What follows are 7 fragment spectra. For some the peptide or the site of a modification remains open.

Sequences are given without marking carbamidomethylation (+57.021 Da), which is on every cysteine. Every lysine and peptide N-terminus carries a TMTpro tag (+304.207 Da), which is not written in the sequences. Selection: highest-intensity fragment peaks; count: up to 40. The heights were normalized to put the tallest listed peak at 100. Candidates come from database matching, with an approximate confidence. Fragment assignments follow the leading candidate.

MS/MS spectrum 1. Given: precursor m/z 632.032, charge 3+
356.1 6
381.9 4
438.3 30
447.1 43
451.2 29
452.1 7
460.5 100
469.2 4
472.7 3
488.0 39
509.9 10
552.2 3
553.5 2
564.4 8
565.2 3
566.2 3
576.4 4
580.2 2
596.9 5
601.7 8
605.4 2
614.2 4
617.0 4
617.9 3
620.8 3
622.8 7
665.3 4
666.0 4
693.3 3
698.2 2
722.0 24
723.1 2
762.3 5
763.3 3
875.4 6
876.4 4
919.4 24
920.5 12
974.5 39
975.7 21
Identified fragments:
- 451.2: y1
- 564.4: y2
- 693.3: y3
- 919.4: y5
- 460.5: y5++
- 509.9: y6++
- 762.3: b4
- 875.4: b5
- 438.3: b5++
- 974.5: b6
- 488.0: b6++
- 665.3: b9++
- 722.0: b10++
- 452.1: y1 iso1
- 565.2: y2 iso1
- 763.3: b4 iso1
- 876.4: b5 iso1
- 920.5: y5 iso1
- 975.7: b6 iso1
Leading candidate: DENVIVPEEIK with an M+1 precursor
P(correct): 0.99
Share of listed intensity explained: 75% | Protein's organism: Homo sapiens | Precursor neutral mass: 1893.074 Da (M+1 peak)

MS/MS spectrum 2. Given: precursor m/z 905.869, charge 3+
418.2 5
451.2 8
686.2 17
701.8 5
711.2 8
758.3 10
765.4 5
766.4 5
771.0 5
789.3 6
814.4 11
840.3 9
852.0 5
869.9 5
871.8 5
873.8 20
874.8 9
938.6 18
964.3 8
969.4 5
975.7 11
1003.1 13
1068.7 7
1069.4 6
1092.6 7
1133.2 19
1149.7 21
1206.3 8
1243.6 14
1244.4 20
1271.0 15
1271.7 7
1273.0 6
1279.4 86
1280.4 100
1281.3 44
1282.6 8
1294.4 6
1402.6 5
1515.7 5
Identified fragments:
- 451.2: y1
- 711.2: y3
- 840.3: y4
- 969.4: y5
- 758.3: y7++
- 814.4: y8++
- 964.3: y11++
- 1092.6: y14++
- 1149.7: y15++
- 418.2: b1
- 789.3: b5
- 975.7: b7
- 873.8: b11++
- 938.6: b12++
- 1003.1: b13++
- 1068.7: b14++
- 1133.2: b15++
Leading candidate: LNSGLGQ[+0.9840]LILKEEMEK
P(correct): 0.80
Precursor neutral mass: 2714.585 Da

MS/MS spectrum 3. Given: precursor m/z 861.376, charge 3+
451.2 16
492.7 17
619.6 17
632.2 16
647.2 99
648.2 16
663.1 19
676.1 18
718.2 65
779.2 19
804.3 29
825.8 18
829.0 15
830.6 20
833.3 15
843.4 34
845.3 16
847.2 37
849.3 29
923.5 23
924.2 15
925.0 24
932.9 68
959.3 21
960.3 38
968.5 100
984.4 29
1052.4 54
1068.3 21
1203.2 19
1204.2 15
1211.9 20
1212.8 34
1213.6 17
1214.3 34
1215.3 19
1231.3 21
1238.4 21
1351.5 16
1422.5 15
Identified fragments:
- 647.2: y6
- 718.2: y7
- 847.2: y8
- 1231.3: y11
- 830.6: y14++
- 779.2: b4
- 1052.4: b7
- 1238.4: b8
- 619.6: b8++
- 1351.5: b9
- 1422.5: b10
- 932.9: b13++
- 968.5: b14++
- 632.2: b3-H2O
- 849.3: b5-NH3
- 959.3: b14-H2O++
- 648.2: y6 iso1
Leading candidate: CQGESGEWIACH[+15.9949]EAPGGTCR
P(correct): 0.70
Precursor neutral mass: 2581.106 Da

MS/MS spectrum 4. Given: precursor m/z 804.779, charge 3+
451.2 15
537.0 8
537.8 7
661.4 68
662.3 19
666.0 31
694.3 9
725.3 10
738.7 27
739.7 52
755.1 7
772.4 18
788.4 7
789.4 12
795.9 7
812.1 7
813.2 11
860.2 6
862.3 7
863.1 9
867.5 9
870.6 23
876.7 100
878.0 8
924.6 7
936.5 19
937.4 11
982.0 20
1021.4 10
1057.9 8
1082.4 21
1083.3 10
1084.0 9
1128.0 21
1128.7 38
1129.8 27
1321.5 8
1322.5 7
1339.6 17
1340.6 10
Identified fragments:
- 451.2: y1
- 661.4: y3
- 789.4: y4
- 936.5: y5
- 666.0: y9++
- 860.2: y12++
- 694.3: b3
- 1082.4: b6
- 1339.6: b9
- 738.7: b10++
- 876.7: b12++
- 982.0: b14++
- 772.4: y4-NH3
- 867.5: b12-H2O++
- 662.3: y3 iso1
- 937.4: y5 iso1
- 1083.3: b6 iso1
- 1340.6: b9 iso1
Leading candidate: EFLCIN[+0.9840]GSIHFQPLK
P(correct): 0.98
Share of listed intensity explained: 59% | Protein's organism: Homo sapiens | Precursor neutral mass: 2411.315 Da

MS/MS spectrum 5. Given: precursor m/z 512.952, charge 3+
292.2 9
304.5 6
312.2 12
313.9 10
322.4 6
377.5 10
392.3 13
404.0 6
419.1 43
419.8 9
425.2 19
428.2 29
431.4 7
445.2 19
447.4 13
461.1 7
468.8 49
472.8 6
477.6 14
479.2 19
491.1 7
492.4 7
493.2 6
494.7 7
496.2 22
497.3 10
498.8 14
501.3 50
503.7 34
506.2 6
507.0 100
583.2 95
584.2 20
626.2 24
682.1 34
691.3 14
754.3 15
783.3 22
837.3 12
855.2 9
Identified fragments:
- 312.2: y2
- 425.2: y3
- 496.2: y4
- 583.2: y5
- 292.2: y5++
- 783.3: y7
- 479.2: b2
- 626.2: b3
- 754.3: b4
- 855.2: b5
- 428.2: b5++
- 477.6: b6++
- 447.4: y8-H2O++
- 461.1: b2-H2O
- 419.1: b5-H2O++
- 468.8: b6-H2O++
- 392.3: b1 or y7++
- 682.1: b10++ or y6
- 507.0: p-H2O+++
- 497.3: y4 iso1
- 584.2: y5 iso1
Leading candidate: SSFQTVSALHR
P(correct): 0.99
Share of listed intensity explained: 71% | Precursor neutral mass: 1535.834 Da

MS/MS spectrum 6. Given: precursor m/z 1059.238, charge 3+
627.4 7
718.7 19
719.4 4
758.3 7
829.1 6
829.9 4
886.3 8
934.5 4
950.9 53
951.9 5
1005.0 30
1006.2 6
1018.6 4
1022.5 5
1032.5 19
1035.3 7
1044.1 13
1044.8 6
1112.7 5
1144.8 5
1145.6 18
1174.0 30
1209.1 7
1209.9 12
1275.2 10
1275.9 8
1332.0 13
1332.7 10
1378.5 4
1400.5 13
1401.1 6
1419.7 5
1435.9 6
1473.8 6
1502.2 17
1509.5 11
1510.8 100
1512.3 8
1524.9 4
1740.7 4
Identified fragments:
- 1435.9: y12
- 718.7: y12++
- 934.5: y16++
- 1032.5: y18++
- 1145.6: y21++
- 1174.0: y22++
- 1209.1: y23++
- 1332.0: y25++
- 1400.5: y26++
- 627.4: b3
- 758.3: b4
- 829.1: b5
- 886.3: b6
- 1509.5: b13
Leading candidate: AHNMAGPGAPVTTTEPVTVQEILQRPR with an M+1 precursor
P(correct): 0.90
Share of listed intensity explained: 33% | Protein's organism: Homo sapiens | Precursor neutral mass: 3174.692 Da (M+1 peak)

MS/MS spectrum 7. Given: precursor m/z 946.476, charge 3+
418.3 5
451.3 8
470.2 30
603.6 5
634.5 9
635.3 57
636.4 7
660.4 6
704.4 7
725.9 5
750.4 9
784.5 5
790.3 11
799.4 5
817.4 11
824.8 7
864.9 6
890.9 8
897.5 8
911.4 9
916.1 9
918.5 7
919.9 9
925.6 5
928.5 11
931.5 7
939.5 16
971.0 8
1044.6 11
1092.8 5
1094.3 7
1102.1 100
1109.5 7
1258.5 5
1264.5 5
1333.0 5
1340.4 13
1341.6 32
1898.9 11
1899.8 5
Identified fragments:
- 451.3: y1
- 635.3: y3
- 750.4: y4
- 897.5: y5
- 1258.5: y8
- 864.9: y12++
- 1898.9: y14
- 939.5: b5
- 470.2: b5++
- 1109.5: b7
- 660.4: b9++
- 725.9: b10++
- 790.3: b11++
- 890.9: b13++
- 971.0: b14++
- 1044.6: b15++
- 1102.1: b16++
- 824.8: b12-H2O++
- 911.4: a5
- 636.4: y3 iso1
- 1899.8: y14 iso1
Leading candidate: YREAN[+0.9840]GLPIMESNCFDPSK
P(correct): 0.95
Share of listed intensity explained: 67% | Protein's organism: Homo sapiens | Precursor neutral mass: 2836.406 Da

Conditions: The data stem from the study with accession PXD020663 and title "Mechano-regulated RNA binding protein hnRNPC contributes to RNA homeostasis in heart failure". Species of origin: Homo sapiens. The study asks how extracellular matrix remodelling in heart failure changes the RNA-binding protein hnRNPC, its localisation to the sarcomeric Z-disk, and alternative splicing. The proteomics part uses hnRNPC immunoprecipitation and TMT-labelled quantitative proteomics. The peptides result from digestion with trypsin. The instrument in this experiment was Orbitrap Fusion Lumos; ions were fragmented by CID. Fragment tolerance: 0.5 m/z.